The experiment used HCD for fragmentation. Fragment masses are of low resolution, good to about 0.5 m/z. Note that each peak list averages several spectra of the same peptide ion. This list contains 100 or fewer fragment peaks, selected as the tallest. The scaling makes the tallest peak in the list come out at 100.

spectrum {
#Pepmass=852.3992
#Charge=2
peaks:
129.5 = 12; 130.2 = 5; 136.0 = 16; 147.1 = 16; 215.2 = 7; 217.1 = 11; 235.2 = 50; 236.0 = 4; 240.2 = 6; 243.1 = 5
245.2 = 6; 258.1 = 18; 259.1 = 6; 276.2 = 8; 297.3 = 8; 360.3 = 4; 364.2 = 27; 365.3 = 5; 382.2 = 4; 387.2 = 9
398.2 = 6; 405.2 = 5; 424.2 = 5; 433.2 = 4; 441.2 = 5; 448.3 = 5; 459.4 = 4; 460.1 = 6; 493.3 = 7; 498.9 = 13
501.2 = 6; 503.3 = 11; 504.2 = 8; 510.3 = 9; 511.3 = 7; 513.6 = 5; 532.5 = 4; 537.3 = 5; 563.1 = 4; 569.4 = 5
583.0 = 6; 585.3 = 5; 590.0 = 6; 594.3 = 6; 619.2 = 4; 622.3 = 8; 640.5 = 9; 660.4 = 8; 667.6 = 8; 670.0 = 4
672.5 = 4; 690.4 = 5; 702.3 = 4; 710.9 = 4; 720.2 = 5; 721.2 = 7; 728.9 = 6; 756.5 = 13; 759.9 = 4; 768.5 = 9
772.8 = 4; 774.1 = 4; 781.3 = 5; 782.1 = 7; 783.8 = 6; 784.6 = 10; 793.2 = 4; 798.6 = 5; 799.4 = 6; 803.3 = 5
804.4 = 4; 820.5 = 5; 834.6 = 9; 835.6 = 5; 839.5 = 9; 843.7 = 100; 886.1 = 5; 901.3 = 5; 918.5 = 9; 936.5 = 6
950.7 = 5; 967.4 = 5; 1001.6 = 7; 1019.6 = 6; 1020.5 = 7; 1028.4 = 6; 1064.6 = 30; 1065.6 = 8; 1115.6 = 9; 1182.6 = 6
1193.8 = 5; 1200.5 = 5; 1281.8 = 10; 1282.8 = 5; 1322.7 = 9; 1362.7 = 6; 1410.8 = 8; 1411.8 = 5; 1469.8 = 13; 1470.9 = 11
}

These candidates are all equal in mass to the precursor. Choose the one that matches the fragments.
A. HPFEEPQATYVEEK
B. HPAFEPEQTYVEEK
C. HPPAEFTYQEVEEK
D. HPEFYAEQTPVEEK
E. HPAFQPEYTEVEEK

Choice A (HPFEEPQATYVEEK). The b and y ion matches total 21 for A, 13 for B, 10 for C, 12 for D and 9 for E.

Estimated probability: 99%
Peak annotations: 147.1 y1, 276.2 y2, 405.2 y3, 768.5 y6, 839.5 y7, 1064.6 y9, 1193.8 y10, 1322.7 y11, 1469.8 y12, 235.2 b2, 382.2 b3, 640.5 b5, 936.5 b8, 258.1 y2-18, 387.2 y3-18, 217.1 b2-18, 364.2 b3-18, 493.3 b4-18, 622.3 b5-18, 918.5 b8-18, 1019.6 b9-18, 1020.5 b9-17, 510.3 b9-18^2, 1182.6 b10-18, 1281.8 b11-18, 1410.8 b12-18, 843.7 parent-18^2, 136.0 imm. Y, 1065.6 y9 isotope, 1282.8 b11-18 isotope, 1470.9 y12 isotope